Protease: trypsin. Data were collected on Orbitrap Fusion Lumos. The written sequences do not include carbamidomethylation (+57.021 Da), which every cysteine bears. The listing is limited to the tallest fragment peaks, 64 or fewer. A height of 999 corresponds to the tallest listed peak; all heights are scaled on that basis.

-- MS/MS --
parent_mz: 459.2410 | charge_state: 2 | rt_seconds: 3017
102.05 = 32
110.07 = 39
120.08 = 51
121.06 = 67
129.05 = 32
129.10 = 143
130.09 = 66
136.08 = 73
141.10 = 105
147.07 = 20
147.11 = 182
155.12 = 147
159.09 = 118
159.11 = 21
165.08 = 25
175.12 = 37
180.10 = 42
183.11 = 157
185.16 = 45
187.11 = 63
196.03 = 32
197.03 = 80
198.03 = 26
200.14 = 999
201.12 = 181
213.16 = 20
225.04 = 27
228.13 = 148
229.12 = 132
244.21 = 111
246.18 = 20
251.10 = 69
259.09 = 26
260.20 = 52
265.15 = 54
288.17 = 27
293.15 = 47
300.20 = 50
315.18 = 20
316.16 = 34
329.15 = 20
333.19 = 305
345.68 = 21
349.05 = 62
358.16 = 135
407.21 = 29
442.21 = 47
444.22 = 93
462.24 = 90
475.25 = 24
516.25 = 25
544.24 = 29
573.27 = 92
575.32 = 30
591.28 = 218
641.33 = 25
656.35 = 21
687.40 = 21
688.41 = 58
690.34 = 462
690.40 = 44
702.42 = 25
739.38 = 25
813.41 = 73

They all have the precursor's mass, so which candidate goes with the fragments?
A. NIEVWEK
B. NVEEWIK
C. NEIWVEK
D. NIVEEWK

Best fit: D

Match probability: 99%
Annotated peaks: immonium E at 102.05; y1-H2O at 129.10; y1-NH3 at 130.09; y1 at 147.11; immonium W at 159.09; int(IV-CO) at 185.16; a2 at 200.14; int(VE-CO) at 201.12; int(IV) at 213.16; b2 at 228.13; int(VE) at 229.12; int(EE) at 259.09; y2-H2O at 315.18; y2-NH3 at 316.16; y2 at 333.19; y5++ at 345.68; int(VEE) at 358.16; y3-H2O at 444.22; y3 at 462.24; int(VEEW) at 544.24; y4-H2O at 573.27; y4 at 591.28; y5 at 690.34